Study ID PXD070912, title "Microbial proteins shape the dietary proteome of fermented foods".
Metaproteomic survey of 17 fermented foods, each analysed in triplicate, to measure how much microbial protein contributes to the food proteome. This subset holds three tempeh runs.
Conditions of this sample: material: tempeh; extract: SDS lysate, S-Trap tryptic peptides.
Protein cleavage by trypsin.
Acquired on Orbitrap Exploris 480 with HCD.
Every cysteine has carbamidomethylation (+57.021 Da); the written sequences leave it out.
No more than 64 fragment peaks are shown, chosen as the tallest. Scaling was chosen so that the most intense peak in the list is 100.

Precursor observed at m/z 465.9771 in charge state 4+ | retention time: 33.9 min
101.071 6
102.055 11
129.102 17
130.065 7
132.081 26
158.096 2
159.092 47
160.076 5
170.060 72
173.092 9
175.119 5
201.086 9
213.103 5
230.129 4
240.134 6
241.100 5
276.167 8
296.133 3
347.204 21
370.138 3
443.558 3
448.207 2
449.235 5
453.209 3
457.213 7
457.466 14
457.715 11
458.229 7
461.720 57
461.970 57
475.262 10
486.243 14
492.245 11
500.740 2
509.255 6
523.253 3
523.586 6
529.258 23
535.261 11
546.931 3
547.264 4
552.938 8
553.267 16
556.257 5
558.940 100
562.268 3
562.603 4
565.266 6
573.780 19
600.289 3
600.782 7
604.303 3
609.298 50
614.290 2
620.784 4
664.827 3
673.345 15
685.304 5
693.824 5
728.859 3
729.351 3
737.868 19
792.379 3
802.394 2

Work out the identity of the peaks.
175.12 is y1, 276.17 is y2, 347.20 is y3, 475.26 is y4, 604.30 is y5, 509.26 is y8++, 573.78 is y9++, 609.30 is y10++, 673.35 is y11++, 449.24 is y11+++, 737.87 is y12++, 492.25 is y12+++, 802.39 is y13++, 535.26 is y13+++, 558.94 is y14+++, 500.74 is b8++, 565.27 is b9++, 693.82 is b11++, 600.29 is y10-H2O++, 600.78 is y10-NH3++, 664.83 is y11-NH3++, 728.86 is y12-H2O++, 729.35 is y12-NH3++, 556.26 is b9-H2O++, 620.78 is b10-NH3++, 685.30 is b11-NH3++, 230.13 is a2, 461.72 is precursor-NH3++++, 173.09 is internal AT, 201.09 is internal AE, 101.07 is imm(Q), 102.06 is imm(E), 159.09 is imm(W), 461.97 is precursor-NH3++++ 13C

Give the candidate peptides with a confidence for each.
1) WAEEKAEREQEQATR (confident)

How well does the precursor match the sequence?
Calculation gives m/z 465.9763, hence an error of +1.7 ppm.

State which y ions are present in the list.
y1, y2, y3, y4, y5, y8, y9, y10, y11, y12, y13 and y14.

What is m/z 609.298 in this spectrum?
Assignment for m/z 609.298: y10++, i.e. the last 10 residues (AEREQEQATR), charge 2+.

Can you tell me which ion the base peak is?
mz=558.940; ion=y14+++; description=the last 14 residues (AEEKAEREQEQATR), charge 3+